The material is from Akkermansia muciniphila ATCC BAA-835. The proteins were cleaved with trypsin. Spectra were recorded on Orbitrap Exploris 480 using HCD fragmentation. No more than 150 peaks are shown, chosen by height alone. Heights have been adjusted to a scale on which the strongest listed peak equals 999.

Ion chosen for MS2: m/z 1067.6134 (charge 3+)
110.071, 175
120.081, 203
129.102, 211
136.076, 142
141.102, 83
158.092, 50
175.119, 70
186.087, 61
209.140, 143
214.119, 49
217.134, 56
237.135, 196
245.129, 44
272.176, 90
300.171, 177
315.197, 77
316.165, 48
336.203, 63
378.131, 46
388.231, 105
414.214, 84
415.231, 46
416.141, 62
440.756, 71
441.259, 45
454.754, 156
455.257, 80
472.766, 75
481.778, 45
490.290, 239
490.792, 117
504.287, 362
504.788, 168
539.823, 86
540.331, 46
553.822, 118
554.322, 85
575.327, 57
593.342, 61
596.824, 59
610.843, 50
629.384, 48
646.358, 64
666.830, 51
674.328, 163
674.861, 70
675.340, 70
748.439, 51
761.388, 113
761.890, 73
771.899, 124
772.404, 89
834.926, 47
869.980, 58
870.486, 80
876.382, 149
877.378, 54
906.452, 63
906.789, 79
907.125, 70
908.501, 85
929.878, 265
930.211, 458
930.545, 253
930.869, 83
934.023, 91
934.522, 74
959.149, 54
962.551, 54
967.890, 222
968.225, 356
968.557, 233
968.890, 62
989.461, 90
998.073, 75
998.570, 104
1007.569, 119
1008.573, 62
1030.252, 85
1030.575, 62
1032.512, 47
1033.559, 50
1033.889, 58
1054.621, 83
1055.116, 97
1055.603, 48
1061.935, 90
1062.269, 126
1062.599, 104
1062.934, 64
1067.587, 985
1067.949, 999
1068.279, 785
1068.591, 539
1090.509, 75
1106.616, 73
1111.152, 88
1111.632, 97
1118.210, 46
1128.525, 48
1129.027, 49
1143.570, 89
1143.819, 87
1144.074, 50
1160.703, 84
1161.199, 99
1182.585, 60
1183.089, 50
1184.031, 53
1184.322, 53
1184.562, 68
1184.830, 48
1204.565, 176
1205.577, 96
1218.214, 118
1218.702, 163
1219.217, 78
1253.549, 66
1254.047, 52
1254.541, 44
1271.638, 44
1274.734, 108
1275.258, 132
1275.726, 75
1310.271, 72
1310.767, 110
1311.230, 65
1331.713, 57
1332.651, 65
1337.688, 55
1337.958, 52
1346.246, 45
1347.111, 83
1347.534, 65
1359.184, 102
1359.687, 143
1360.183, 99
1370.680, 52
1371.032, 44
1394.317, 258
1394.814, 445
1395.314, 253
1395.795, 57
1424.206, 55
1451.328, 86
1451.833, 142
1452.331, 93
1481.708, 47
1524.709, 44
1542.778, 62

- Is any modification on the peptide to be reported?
  No, none.

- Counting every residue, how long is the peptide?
  29 residues in total.

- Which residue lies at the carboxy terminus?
  Arginine, R.

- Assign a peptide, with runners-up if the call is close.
  LWNPAALDVLLKKNEPLLLDVTDRAGVAR - firm

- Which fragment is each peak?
  - 175.12: y1
- 629.38: y6
- 315.20: y6^2
- 472.77: y9^2
- 748.44: y14^2
- 869.98: y16^2
- 934.02: y17^2
- 998.07: y18^2
- 1054.62: y19^2
- 1111.15: y20^2
- 1160.70: y21^2
- 1218.21: y22^2
- 1274.73: y23^2
- 1310.27: y24^2
- 1394.32: y26^2
- 929.88: y26^3
- 1451.33: y27^2
- 967.89: y27^3
- 300.17: b2
- 414.21: b3
- 158.09: y1-NH3
- 272.18: a2
- 1061.94: prec-NH3^3
- 870.49: y16^2 isotope
- 930.21: y26^3 isotope
- 930.55: y26^3 2nd isotope
- 934.52: y17^2 isotope
- 968.23: y27^3 isotope
- 968.56: y27^3 2nd isotope
- 968.89: y27^3 3rd isotope
- 998.57: y18^2 isotope
- 1055.12: y19^2 isotope
- 1062.27: prec-NH3^3 isotope
- 1062.60: prec-NH3^3 2nd isotope
- 1062.93: prec-NH3^3 3rd isotope
- 1161.20: y21^2 isotope
- 1310.77: y24^2 isotope
- 1394.81: y26^2 isotope
- 1395.31: y26^2 2nd isotope
- 1451.83: y27^2 isotope
- 1452.33: y27^2 2nd isotope